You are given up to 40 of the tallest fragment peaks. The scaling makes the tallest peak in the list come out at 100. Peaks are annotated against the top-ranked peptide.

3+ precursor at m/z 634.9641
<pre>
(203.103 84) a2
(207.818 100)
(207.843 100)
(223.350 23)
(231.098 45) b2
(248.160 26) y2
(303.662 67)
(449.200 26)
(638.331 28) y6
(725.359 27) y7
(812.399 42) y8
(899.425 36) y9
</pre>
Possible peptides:
- TESKPDTSSASSSSTTTKT [high]
PTMs: none; Theoretical neutral mass: 1901.8702 Da; Matched intensity: 48%; Backbone bonds with an ion: 6 of 18; Protein match: Putative regulatory protein FmdB zinc ribbon domain-containing protein (RAM_42695, A0A9R0UDJ6); Protein's organism: Amycolatopsis mediterranei; Measured neutral mass: 1901.870 Da

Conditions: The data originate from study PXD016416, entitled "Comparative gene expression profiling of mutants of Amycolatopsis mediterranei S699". This one is from Amycolatopsis mediterranei S699. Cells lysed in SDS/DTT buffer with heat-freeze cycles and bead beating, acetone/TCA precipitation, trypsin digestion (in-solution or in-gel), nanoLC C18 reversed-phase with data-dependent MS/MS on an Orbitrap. Experimental condition: material: cells. Enzyme: trypsin. The experiment used Q Exactive as its mass spectrometer.